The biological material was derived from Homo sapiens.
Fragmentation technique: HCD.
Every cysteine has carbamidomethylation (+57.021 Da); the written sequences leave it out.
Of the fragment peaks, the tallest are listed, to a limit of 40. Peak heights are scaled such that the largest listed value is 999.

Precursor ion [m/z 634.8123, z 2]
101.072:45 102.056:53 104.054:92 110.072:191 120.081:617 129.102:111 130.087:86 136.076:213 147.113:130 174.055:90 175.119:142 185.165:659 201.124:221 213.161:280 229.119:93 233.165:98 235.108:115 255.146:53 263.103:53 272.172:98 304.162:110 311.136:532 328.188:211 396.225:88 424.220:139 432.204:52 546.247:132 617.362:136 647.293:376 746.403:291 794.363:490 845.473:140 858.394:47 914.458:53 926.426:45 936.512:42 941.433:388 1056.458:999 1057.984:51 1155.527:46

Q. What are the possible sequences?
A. LVDFFTNCPR [0.99]

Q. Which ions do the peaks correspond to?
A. 120.08 is F immonium | 175.12 is y1 | 185.17 is a2 | 213.16 is b2 | 235.11 is int(DF-CO) | 255.15 is y2-NH3 | 263.10 is int(DF) | 272.17 is y2 | 328.19 is b3 | 432.20 is y3 | 546.25 is y4 | 647.29 is y5 | 794.36 is y6 | 941.43 is y7 | 1056.46 is y8 | 1155.53 is y9

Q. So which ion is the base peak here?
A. m/z: 1056.458 | Ion: y8 | Description: the last 8 residues (DFFTNCPR), charge 1+

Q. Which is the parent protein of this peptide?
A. Cytosolic purine 5'-nucleotidase (NT5C2, P49902), residues 168 to 177.

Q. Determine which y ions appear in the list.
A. y1, y2, y3, y4, y5, y6, y7, y8 and y9.